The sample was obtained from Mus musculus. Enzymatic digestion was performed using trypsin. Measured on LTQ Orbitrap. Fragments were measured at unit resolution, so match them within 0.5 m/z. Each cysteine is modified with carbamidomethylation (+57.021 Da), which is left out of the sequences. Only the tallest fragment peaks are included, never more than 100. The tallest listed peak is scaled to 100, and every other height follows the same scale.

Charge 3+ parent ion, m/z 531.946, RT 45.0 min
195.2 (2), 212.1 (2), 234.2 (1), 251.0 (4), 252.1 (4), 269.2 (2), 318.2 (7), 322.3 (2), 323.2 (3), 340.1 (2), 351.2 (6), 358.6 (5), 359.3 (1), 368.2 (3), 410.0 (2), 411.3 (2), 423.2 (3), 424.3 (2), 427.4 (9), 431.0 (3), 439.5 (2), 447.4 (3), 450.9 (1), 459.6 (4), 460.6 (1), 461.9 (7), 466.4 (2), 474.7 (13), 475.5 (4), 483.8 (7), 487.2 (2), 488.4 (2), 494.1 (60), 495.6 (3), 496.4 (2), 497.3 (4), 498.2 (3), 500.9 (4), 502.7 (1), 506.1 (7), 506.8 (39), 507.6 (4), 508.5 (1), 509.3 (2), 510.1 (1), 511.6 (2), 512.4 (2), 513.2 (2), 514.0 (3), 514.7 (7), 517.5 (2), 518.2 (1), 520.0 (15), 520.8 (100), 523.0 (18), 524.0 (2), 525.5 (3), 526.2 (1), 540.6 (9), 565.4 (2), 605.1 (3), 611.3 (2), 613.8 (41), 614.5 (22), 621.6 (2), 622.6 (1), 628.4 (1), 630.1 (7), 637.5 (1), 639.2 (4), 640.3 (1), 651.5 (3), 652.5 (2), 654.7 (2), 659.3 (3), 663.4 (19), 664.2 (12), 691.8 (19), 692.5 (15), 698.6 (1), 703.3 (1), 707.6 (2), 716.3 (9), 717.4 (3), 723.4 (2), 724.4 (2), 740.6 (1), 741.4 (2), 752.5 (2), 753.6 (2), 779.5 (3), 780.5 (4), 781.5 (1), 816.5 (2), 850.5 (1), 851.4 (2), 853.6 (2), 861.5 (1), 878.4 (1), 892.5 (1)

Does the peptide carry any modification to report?
Modified: yes (a heavy SILAC label on R14).

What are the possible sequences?
1. NPGVFLIHGPDEHR(+6) (near certain, 99%)

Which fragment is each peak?
318.2  y2
659.3  y5
716.3  y6
427.4  y7^2
483.8  y8^2
540.6  y9^2
613.8  y10^2
663.4  y11^2
691.8  y12^2
494.1  y13^3
269.2  b3
368.2  b4
474.7  y8-H2O^2
351.2  b4-NH3
717.4  y6 13C

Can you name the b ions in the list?
b3 and b4.